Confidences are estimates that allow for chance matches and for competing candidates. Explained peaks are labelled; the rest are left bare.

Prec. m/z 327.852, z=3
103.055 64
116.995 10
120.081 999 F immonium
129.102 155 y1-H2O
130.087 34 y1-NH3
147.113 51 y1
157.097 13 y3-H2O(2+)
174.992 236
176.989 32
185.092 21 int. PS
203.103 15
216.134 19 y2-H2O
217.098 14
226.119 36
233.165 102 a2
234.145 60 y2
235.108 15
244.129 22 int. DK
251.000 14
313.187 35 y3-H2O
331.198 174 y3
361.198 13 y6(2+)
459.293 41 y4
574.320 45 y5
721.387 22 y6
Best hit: FIFDKPSK (99%)
Mods: none; Chemical formula: C48H72N10O12; Calculated mass: 980.5331 Da; Source protein: S-acyl fatty acid synthase thioesterase, medium chain (Olah, P08635); Location: 190-197; Precursor neutral mass: 980.534 Da; Order not fixed by the main ion series: F1-I2

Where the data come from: Taxon: Rattus norvegicus. The study defines the protein composition of scent marks deposited by female rats and compares it with voided urine and clitoral gland extracts to identify the tissue origin of scent proteins. Samples come from Brown Norway and Wistar Han laboratory females and from wild-caught females, and were analysed by label-free quantitative proteomics. Cleavage enzyme: trypsin.